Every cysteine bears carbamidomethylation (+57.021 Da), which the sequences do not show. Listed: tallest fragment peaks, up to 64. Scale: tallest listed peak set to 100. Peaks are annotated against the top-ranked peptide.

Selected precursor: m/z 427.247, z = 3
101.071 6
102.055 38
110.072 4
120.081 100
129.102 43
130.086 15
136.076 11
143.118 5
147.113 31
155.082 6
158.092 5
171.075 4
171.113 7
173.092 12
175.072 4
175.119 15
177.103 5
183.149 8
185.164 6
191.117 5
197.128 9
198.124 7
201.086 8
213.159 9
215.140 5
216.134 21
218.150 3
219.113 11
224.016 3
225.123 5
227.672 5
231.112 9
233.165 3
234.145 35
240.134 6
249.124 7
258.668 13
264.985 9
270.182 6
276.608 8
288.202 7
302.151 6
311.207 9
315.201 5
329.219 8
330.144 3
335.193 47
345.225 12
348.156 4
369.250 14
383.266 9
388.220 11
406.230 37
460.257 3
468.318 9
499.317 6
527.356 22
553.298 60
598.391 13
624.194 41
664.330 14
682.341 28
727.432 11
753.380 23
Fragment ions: 147.113 [y1 +K]; 234.145 [y2 +S]; 335.193 [y3 +T]; 406.230 [y4 +A]; 553.298 [y5 +F]; 682.341 [y6 +E]; 753.380 [y7 +A]; 216.134 [b2 +SK]; 329.219 [b3 +L]; 527.356 [b5 +VV]; 598.391 [b6 +A]; 727.432 [b7 +E]; 129.102 [y1-H2O]; 130.086 [y1-NH3]; 388.220 [y4-H2O]; 664.330 [y6-H2O]; 198.124 [b2-H2O]; 311.207 [b3-H2O]; 143.118 [int. VA-CO]; 155.082 [int. AT-H2O]; 171.113 [int. VA]; 173.092 [int. AT]; 185.164 [int. LV-CO]; 191.117 [int. FA-CO]; 201.086 [int. AE]; 213.159 [int. LV]; 219.113 [int. FA]; 270.182 [int. VVA]; 330.144 [int. AEF-H2O]; 348.156 [int. AEF]; 383.266 [int. LVVA]; 102.055 [imm E]; 120.081 [imm F]
Peptide candidates: {"SKLVVAEFATSK": "99%"}
Mods: none
Calculated monoisotopic mass: 1278.7184 Da
Intensity explained: 73%
Bonds covered: 9 of 11
Protein: Thioredoxin-like protein CDSP32, chloroplastic (CDSP32, Q9SGS4)
Taxon: Arabidopsis thaliana
Order taken from the database: S1-K2

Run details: The sample is from Arabidopsis thaliana. Experimental condition: material: seedlings; time: 14 days; extract: anti-GFP co-immunoprecipitate. Enzyme: trypsin. Tandem mass spectra were obtained on Q Exactive. Fragment peaks have been charge-reduced to 1+ wherever their charge could be determined.